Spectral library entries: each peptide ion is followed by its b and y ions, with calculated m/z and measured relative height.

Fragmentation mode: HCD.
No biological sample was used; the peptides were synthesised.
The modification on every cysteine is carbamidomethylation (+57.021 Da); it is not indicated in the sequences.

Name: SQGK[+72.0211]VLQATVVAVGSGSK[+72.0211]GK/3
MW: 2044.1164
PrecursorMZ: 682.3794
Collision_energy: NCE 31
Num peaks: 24
147.113 466 y_1
204.134 77 y_2
216.098 179 b_2
407.227 138 b_7^2
431.735 26 y_9^2
442.745 33 b_8^2
473.235 86 b_4
491.282 141 y_4
493.269 194 b_9^2
542.803 75 b_10^2
548.304 214 y_5
572.304 189 b_5
592.338 100 b_11^2
635.336 360 y_6
685.388 125 b_6
692.357 999 y_7
791.426 519 y_8
813.446 140 b_7
862.463 392 y_9
884.484 14 b_8
961.531 264 y_10
985.531 67 b_9
1060.600 129 y_11
1084.600 12 b_10

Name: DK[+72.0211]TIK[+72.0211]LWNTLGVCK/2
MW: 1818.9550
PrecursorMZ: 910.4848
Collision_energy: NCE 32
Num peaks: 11
147.113 83 y_1
316.150 690 b_2
417.198 999 b_3
463.233 163 y_4
530.282 230 b_4
576.317 28 y_5
730.398 185 b_5
843.482 61 b_6
1029.562 19 b_7
1143.604 6 b_8
1290.688 5 y_10

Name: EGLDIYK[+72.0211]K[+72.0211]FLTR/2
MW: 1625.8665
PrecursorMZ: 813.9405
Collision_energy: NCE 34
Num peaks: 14
175.119 596 y_1
187.071 213 b_2
276.167 239 y_2
300.155 72 b_3
389.251 197 y_3
415.182 174 b_4
528.266 24 b_5
536.319 290 y_4
691.330 29 b_6
736.435 493 y_5
936.551 620 y_6
1099.615 999 y_7
1212.699 214 y_8
1327.726 321 y_9

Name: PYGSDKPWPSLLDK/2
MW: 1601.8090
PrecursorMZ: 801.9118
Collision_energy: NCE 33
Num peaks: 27
147.113 570 y_1
261.123 403 b_2
262.140 593 y_2
318.145 234 b_3
375.224 320 y_3
405.177 163 b_4
488.308 121 y_4
520.204 531 b_5
542.313 104 y_9^2
575.340 131 y_5
648.299 418 b_6
671.854 160 y_12^2
672.393 999 y_6
728.859 78 b_13^2
753.385 391 y_13^2
858.472 175 y_7
931.431 314 b_8
955.525 956 y_8
1083.620 333 y_9
1115.516 116 b_10
1198.647 143 y_10
1228.600 185 b_11
1285.679 115 y_11
1341.684 109 b_12
1342.700 424 y_12
1456.711 115 b_13
1505.763 201 y_13

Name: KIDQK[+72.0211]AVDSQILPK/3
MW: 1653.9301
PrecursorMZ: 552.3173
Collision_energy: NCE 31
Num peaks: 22
147.113 554 y_1
235.670 42 y_4^2
242.186 56 b_2
244.166 999 y_2
343.198 928 b_5^2
357.250 287 y_3
378.716 42 b_6^2
428.250 104 b_7^2
470.334 112 y_4
485.764 92 b_8^2
529.280 25 b_9^2
593.309 67 b_10^2
649.869 84 y_11^2
685.388 627 b_5
685.424 183 y_6
706.393 97 b_12^2
756.425 774 b_6
800.451 697 y_7
899.520 281 y_8
970.557 110 y_9
1185.611 21 b_10
1298.695 6 b_11

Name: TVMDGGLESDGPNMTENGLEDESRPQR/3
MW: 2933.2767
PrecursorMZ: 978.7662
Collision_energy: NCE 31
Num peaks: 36
175.119 120 y_1
201.123 897 b_2
303.178 24 y_2
322.185 7 y_5^2
332.164 50 b_3
386.707 36 y_6^2
400.230 94 y_3
447.191 118 b_4
504.212 6 b_5
508.741 45 y_8^2
561.234 20 b_6
593.794 3 y_10^2
643.363 85 y_5
650.816 131 y_11^2
674.318 57 b_7
715.337 185 y_12^2
765.861 107 y_13^2
772.406 171 y_6
831.381 59 y_14^2
887.433 73 y_7
888.402 28 y_15^2
890.392 11 b_9
936.929 178 y_16^2
965.440 999 y_17^2
1022.953 55 y_18^2
1066.469 629 y_19^2
1130.990 435 y_20^2
1186.581 37 y_10
1187.532 148 y_21^2
1216.043 160 y_22^2
1244.554 220 y_23^2
1300.624 98 y_11
1302.067 288 y_24^2
1316.561 12 b_25^2
1367.588 255 y_25^2
1429.667 4 y_12

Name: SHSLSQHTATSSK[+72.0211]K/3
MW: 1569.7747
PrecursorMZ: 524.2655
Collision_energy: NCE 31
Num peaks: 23
147.113 175 y_1
225.098 999 b_2
312.130 116 b_3
347.229 73 y_2
389.186 117 b_7^2
434.261 52 y_3
439.709 179 b_8^2
466.246 153 y_8^2
475.228 96 b_9^2
521.293 76 y_4
573.791 59 y_10^2
612.784 21 b_12^2
622.341 271 y_5
630.333 123 y_11^2
640.305 125 b_6
673.849 483 y_12^2
693.378 336 y_6
712.842 7 b_13^2
742.379 22 y_13^2
794.425 324 y_7
931.484 125 y_8
1050.496 13 b_10
1137.528 8 b_11

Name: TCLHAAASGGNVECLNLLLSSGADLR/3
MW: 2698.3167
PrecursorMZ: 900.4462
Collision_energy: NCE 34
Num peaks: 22
175.119 998 y_1
266.148 97 y_5^2
288.203 999 y_2
403.230 94 y_3
512.229 66 b_4
531.289 466 y_5
583.266 113 b_5
618.321 144 y_6
654.303 143 b_6
705.353 469 y_7
725.340 296 b_7
812.372 207 b_8
818.437 524 y_8
830.440 139 y_15^2
931.521 386 y_9
1040.458 213 b_11
1044.605 145 y_10
1139.526 83 b_12
1158.648 283 y_11
1268.569 225 b_13
1271.732 87 y_12
1431.762 87 y_13